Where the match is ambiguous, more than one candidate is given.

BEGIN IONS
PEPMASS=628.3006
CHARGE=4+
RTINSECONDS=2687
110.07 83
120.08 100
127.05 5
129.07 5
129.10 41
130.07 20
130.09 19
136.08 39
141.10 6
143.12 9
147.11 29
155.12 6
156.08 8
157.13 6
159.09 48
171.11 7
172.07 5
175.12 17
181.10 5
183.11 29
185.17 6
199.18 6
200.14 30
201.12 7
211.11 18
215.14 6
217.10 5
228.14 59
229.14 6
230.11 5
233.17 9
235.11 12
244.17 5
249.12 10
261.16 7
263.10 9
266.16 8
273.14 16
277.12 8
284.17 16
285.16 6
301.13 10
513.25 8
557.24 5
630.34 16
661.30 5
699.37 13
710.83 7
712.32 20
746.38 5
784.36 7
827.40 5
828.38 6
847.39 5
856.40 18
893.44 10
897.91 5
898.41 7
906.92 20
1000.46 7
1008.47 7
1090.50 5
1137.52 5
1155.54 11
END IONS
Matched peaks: [(120.08, "immonium F"), (110.07, "immonium H"), (228.14, "b_2"), (159.09, "immonium W"), (129.10, "y_1-H2O"), (200.14, "a_2"), (147.11, "y_1"), (906.92, "y_16 2+"), (130.09, "y_1-NH3"), (211.11, "b_2-NH3"), (856.40, "y_15 2+"), (284.17, "y_2"), (273.14, "internal NW-CO"), (699.37, "y_6"), (235.11, "internal SF"), (1155.54, "y_10"), (301.13, "internal NW"), (893.44, "y_8"), (143.12, "internal LG-CO"), (263.10, "internal FD"), (266.16, "y_2-H2O"), (171.11, "internal LG"), (710.83, "y_12 2+"), (1008.47, "y_9"), (898.41, "y_16-NH3 2+"), (172.07, "internal GN"), (847.39, "y_15-H2O 2+"), (897.91, "b_16-NH3 2+"), (1137.52, "y_10-H2O")]
Rank 1: LNLGNWTGSFHQFDGHGNLMHK
Reliability: confident, 99%
Other possibilities: -
Theoretical neutral mass: 2509.1709 Da; Matched intensity: 66%; Bonds covered: 10 of 21; Observed mass: 2509.173 Da

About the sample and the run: Proteins were subjected to digestion with trypsin. Fragmentation type: HCD.